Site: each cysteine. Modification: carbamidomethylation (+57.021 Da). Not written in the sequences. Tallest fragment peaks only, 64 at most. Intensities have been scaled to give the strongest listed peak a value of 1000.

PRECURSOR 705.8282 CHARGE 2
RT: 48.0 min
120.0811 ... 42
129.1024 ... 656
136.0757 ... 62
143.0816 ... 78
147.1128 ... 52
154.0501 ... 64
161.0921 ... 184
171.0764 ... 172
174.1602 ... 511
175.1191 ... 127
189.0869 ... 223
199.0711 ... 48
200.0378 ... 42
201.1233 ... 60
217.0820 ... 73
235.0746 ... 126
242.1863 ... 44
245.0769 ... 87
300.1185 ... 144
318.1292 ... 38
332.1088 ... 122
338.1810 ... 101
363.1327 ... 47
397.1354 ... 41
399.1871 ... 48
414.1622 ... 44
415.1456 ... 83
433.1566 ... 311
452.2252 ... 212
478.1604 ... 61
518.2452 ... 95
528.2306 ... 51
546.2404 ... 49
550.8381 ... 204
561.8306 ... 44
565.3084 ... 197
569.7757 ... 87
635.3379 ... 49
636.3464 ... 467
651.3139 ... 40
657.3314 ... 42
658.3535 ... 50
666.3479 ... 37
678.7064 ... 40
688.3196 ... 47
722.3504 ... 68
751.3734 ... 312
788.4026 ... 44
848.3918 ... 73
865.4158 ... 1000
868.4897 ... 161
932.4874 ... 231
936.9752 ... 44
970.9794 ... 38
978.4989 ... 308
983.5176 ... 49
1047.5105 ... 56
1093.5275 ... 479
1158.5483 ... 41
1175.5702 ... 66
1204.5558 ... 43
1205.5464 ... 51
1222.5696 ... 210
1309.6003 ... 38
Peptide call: TSEDINDALNYR
Probability correct: 99%
Mods: none | Chemical formula: C58H91N17O24 | Backbone bonds with an ion: 11 of 11 | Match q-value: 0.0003 | Observed mass: 1409.642 Da | Residues whose order the peaks leave open: none
Matched peaks: 175.1191 (y1+); 338.1810 (y2+); 452.2252 (y3+); 565.3084 (y4+); 636.3464 (y5+); 751.3734 (y6+); 865.4158 (y7+); 978.4989 (y8+); 1093.5275 (y9+); 1222.5696 (y10+); 1309.6003 (y11+); 189.0869 (b2+); 318.1292 (b3+); 433.1566 (b4+); 546.2404 (b5+); 848.3918 (y7-NH3+); 1204.5558 (y10-H2O+); 1205.5464 (y10-NH3+); 171.0764 (b2-H2O+); 300.1185 (b3-H2O+); 415.1456 (b4-H2O+); 528.2306 (b5-H2O+); 161.0921 (a2+); 518.2452 (a5+); 199.0711 (int. SE-H2O); 217.0820 (int. SE); 245.0769 (int. ED); 332.1088 (int. SED); 136.0757 (Imm-Y)
Likely also present: SM[Oxidation]QDPIADM[Oxidation]LTR/2 at m/z 705.32, with 235.0746 (b2+); 363.1327 (b3+); 478.1604 (b4+); 651.3139 (y5+); 722.3504 (y6+); 932.4874 (y8+); 1047.5105 (y9+); 1175.5702 (y10+)

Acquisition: Proteins were subjected to digestion with trypsin. These spectra were measured on Q Exactive HF.